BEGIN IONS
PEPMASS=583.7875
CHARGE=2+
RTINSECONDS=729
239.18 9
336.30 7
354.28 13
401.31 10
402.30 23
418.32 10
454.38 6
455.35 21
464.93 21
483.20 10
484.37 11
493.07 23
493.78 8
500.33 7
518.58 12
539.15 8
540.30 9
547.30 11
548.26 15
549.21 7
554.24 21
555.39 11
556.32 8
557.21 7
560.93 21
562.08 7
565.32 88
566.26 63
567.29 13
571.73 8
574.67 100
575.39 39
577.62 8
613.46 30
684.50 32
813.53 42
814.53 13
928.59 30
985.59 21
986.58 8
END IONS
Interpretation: LTRELAEDGY
Assignment confidence: very strong
Formula: C50H79N13O19
Theoretical neutral mass: 1165.5615 Da
Error: -0.9 ppm
Intensity explained: 45%
Cleavages seen: 6 of 9
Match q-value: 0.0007
From protein: Small ribosomal subunit protein uS3 (RPS3, P23396)
Position in protein: 25-34
Organism: Homo sapiens
Measured neutral mass: 1165.560 Da
Annotation: {"y2+": 239.18, "y3-H2O+": 336.30, "b3-NH3+ or y3+": 354.28, "b8++": 464.93, "y4+": 483.20, "b4+": 500.33, "y5+": 554.24, "parent-H2O++": 574.67, "b5+": 613.46, "b6+": 684.50, "b7+": 813.53, "b7+ M+1": 814.53, "b8+": 928.59, "b9+": 985.59, "b9+ M+1": 986.58}

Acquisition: The biological source of the sample is Homo sapiens. Sample conditions: strain: Expi293F; material: purified protein from PI-PLC-released cell supernatant; genotype: transient expression of HA-NTNG2; extract: HA affinity purification, in-gel chymotrypsin digest. The sample was digested using chymotrypsin. Measurements were performed with LTQ Orbitrap Velos as the instrument. Fragment m/z values are accurate only to about 0.5.